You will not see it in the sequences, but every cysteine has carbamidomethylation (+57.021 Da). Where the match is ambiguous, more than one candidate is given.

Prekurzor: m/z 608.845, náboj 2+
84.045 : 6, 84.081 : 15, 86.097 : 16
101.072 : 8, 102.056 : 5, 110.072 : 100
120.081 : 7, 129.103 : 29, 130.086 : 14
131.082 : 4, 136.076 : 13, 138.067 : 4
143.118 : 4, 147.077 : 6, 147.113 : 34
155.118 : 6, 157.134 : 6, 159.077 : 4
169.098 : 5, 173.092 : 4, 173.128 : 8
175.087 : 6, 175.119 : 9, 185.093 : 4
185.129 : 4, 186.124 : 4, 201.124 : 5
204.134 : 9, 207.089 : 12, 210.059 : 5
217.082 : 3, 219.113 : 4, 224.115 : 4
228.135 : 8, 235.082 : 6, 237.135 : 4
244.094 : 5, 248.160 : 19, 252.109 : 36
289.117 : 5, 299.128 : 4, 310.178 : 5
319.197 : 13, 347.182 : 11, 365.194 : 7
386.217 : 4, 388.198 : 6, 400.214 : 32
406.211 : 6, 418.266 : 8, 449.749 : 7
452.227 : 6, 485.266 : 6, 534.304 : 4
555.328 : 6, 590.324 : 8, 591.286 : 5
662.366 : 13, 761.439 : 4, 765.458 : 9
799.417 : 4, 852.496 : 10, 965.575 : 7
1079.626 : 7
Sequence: HNISPLHVATK
Probability: 99%
Other candidates: n/a
PTMs: none
Elemental formula: C54H89N17O15
Theoretical neutral mass: 1215.6724 Da
Explained intensity: 70%
Bonds covered: 9 of 10
From protein: AO13 ankyrin (unc-44, Q17343)
Protein positions: 259-269
Protein's organism: Caenorhabditis elegans
Observed mass: 1215.675 Da
Order not fixed by the main ion series: P5-L6
Fragment matches: imm(K-NH3) at 84.081, imm(L/I) at 86.097, imm(H) at 110.072, y1-H2O at 129.103, y1-NH3 at 130.086, y1 at 147.113, int. AT at 173.092, int. IS-CO at 173.128, int. SP at 185.093, int. IS at 201.124, a2 at 224.115, int. NI at 228.135, b2-NH3 at 235.082, int. HV at 237.135, y2 at 248.160, b2 at 252.109, y3 at 319.197, b3-H2O at 347.182, b3 at 365.194, b7++ at 400.214, y4 at 418.266, b8++ at 449.749, b4 at 452.227, b9++ at 485.266, y5 at 555.328, b6 at 662.366, y7 at 765.458, b7 at 799.417, y8 at 852.496, y9 at 965.575, y10 at 1079.626

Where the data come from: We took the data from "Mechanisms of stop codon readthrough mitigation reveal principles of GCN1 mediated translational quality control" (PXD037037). Organisms in this study: Caenorhabditis elegans and Homo sapiens. Proteins were cut into peptides with trypsin. Instrument = Q Exactive HF; fragmentation = HCD.